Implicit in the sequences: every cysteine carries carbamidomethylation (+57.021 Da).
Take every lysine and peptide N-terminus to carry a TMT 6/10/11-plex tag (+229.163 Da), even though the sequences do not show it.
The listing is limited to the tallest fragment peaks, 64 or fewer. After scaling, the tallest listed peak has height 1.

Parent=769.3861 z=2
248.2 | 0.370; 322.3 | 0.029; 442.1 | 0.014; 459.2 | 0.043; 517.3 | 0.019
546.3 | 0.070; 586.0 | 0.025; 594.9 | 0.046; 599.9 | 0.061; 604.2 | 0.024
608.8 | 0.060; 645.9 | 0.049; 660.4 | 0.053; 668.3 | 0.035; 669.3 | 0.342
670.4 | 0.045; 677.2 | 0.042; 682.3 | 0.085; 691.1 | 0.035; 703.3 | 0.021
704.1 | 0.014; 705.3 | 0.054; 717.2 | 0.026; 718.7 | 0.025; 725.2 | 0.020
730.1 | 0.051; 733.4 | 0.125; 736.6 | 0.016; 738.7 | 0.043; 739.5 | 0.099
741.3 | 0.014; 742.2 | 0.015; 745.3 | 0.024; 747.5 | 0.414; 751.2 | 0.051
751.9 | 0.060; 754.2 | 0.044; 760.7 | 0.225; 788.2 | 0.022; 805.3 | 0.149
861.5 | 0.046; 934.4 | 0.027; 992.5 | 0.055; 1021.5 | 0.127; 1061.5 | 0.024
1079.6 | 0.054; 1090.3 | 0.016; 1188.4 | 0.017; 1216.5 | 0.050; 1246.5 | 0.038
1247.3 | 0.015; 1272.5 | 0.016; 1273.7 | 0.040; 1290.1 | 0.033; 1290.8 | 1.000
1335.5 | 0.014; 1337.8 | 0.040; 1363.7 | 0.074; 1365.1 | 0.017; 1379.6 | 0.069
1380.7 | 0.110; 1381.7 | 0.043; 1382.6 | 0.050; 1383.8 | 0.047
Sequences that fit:
#1 TVSSEQMSHFR	almost certain, 99%
Formula: C62[13C]4H105N18[15N]O21S
Calculated monoisotopic mass: 1536.7558 Da
Bond coverage: 8 of 10
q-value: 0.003
From protein: Carbonic anhydrase 2 (Ca2, P00920)
Location: 216-226
Protein's organism: Mus musculus
Specificity: one end was not made by the enzyme
Residues the ladder does not order: T1-S3
Explained peaks:
* 322.3 = y(2)
* 459.2 = y(3)
* 546.3 = y(4)
* 677.2 = y(5)
* 805.3 = y(6)
* 934.4 = y(7)
* 1021.5 = y(8)
* 517.3 = b(3)
* 733.4 = b(5)
* 861.5 = b(6)
* 992.5 = b(7)
* 1079.6 = b(8)
* 1216.5 = b(9)
* 1363.7 = b(10)
* 682.3 = b(10)^2
* 788.2 = y(6)-NH3
* 1061.5 = b(8)-H2O
* 760.7 = parent-H2O^2

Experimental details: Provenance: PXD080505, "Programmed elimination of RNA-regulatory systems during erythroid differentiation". Species listed for the study: Homo sapiens and Mus musculus. Sample conditions: material: sorted blood reticulocytes; method: TMT multiplexed, SPS-MS3 with FAIMS; fraction: BPRP fraction 10. Enzyme: trypsin. Dissociation method: CID. Fragment masses are of low resolution, good to about 0.5 m/z.